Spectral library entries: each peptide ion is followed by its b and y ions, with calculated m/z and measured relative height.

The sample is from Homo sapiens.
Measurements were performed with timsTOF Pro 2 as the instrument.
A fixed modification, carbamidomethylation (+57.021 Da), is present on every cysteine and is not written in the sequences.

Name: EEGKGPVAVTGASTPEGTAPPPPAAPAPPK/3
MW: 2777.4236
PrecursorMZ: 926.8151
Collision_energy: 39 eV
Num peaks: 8
316.114 96 b3
520.300 100 y11++
697.352 68 b7
845.488 50 y9
870.426 91 b19++
968.505 45 b10
1039.594 38 y11
1284.643 6 b14

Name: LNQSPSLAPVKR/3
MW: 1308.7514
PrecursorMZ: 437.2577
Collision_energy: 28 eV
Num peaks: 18
228.134 30 b2
250.171 22 y4++
303.214 25 y2
356.193 18 b3
385.748 26 y7++
402.282 35 y3
434.274 35 y8++
477.790 21 y9++
499.335 100 y4
568.327 17 b11++
570.372 46 y5
598.841 21 y11++
627.310 24 b6
683.456 20 y6
740.394 24 b7
770.488 22 y7
867.541 24 y8
954.573 14 y9

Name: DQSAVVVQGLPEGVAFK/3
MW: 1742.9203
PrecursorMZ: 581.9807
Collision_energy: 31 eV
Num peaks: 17
244.093 59 b2
365.218 98 y3
374.205 77 y7++
402.162 48 b4
464.287 47 y4
501.230 69 b5
521.308 100 y5
600.299 60 b6
650.351 63 y6
699.367 26 b7
747.404 56 y7
860.488 28 y8
884.447 75 b9
917.509 52 y9
997.531 26 b10
1045.568 29 y10
1144.636 25 y11

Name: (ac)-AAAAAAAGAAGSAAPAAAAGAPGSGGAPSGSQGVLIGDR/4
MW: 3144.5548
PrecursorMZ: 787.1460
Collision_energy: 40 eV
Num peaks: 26
256.129 43 b3
327.166 27 b4
347.167 35 y3
398.203 57 b5
460.251 63 y4
469.241 68 b6
540.278 32 b7
544.788 61 y11++
573.336 42 y5
593.315 100 y12++
597.299 31 b8
657.344 44 y14++
668.336 26 b9
672.404 23 y6
729.425 52 y7
739.373 17 b10
757.882 10 y17++
796.395 32 b11
806.408 65 y18++
857.484 15 y8
905.956 31 y21++
944.516 22 y9
1001.537 30 y10
1088.569 32 y11
1185.622 16 y12
1370.702 24 y15

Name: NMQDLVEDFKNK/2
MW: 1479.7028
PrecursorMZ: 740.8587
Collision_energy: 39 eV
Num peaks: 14
246.091 49 b2
261.156 42 y2
374.149 34 b3
389.251 32 y3
489.176 52 b4
536.319 100 y4
602.260 68 b5
651.346 37 y5
780.389 80 y6
830.371 40 b7
879.457 31 y7
992.541 80 y8
1107.568 37 y9
1235.627 24 y10

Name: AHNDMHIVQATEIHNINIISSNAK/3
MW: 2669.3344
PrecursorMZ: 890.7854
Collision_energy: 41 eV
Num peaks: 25
438.173 62 b4
506.257 46 y5
569.214 96 b5
605.831 67 y11++
619.341 63 y6
674.309 70 b12++
706.273 63 b6
726.894 5 y13++
732.425 100 y7
777.418 48 y14++
819.357 45 b7
846.468 37 y8
856.402 90 b15++
926.500 71 y17++
959.552 63 y9
969.966 78 b17++
1026.508 29 b18++
1073.595 48 y10
1083.050 56 b19++
1117.521 48 b10
1126.566 25 b20++
1210.654 48 y11
1227.103 35 b22++
1231.626 77 y22++
1347.611 13 b12

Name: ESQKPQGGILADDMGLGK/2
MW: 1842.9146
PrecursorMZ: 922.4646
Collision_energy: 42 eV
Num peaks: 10
345.140 89 b3
473.235 78 b4
505.280 80 y5
620.307 100 y6
919.455 56 y9
925.474 68 b9
1038.558 57 b10
1089.561 53 y11
1274.641 88 y13
1371.694 81 y14

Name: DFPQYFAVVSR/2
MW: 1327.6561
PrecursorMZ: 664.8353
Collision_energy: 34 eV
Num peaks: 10
360.155 32 b3
361.219 59 y3
460.288 28 y4
531.325 100 y5
651.277 32 b5
678.393 37 y6
798.346 29 b6
841.457 39 y7
969.515 26 y8
1066.568 37 y9